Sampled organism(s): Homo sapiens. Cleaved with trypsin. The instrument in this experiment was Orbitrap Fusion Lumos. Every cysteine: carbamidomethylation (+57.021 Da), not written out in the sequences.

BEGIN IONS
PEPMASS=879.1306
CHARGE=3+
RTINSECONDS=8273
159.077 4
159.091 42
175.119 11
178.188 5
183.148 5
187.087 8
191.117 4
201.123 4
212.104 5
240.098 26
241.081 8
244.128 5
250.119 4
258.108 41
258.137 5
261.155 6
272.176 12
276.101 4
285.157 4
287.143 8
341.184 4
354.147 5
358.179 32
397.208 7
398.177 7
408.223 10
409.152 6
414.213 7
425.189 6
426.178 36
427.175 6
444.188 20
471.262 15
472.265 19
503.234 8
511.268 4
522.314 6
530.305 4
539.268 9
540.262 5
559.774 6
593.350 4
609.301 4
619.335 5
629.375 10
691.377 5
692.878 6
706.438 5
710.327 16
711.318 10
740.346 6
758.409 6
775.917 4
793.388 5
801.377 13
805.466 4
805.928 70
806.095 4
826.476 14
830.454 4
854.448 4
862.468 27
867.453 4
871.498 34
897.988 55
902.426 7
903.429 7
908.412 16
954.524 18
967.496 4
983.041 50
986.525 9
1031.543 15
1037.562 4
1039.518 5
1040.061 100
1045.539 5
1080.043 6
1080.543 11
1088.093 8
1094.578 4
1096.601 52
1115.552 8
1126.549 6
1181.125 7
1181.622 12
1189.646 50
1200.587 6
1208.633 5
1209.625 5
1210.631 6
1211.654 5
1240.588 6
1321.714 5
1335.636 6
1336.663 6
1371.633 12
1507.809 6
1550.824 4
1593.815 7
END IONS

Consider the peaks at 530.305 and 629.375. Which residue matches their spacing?
Observed difference: 99.070. Matching residue: valine (V). Residue mass: 99.068.

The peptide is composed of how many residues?
Residue count: 22.

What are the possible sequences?
EQWLNGLALPERLEDLEVVQQR (prob. 0.99)

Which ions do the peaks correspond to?
159.091 → imm(W)
175.119 → y1
240.098 → b2-H2O
241.081 → b2-NH3
258.108 → b2
285.157 → int. LNG
414.213 → y3-NH3
426.178 → b3-H2O
444.188 → b3
530.305 → y4
629.375 → y5
692.878 → y11++
710.327 → b6-H2O
758.409 → y6
805.928 → y13++
862.468 → y14++
871.498 → y7
897.988 → y15++
954.524 → y16++
983.041 → y17++
986.525 → y8
1031.543 → y18-NH3++
1040.061 → y18++
1088.093 → y19-NH3++
1096.601 → y19++
1181.125 → y20-NH3++
1181.622 → y20-NH3++ iso1
1189.646 → y20++
1210.631 → y10-H2O
1593.815 → y13-NH3

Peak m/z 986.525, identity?
The peak at m/z 986.525 belongs to y8, i.e. the last 8 residues (DLEVVQQR), charge 1+.

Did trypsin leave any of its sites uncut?
Missed cleavage count: 1; located after R12.

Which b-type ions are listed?
b2 and b3.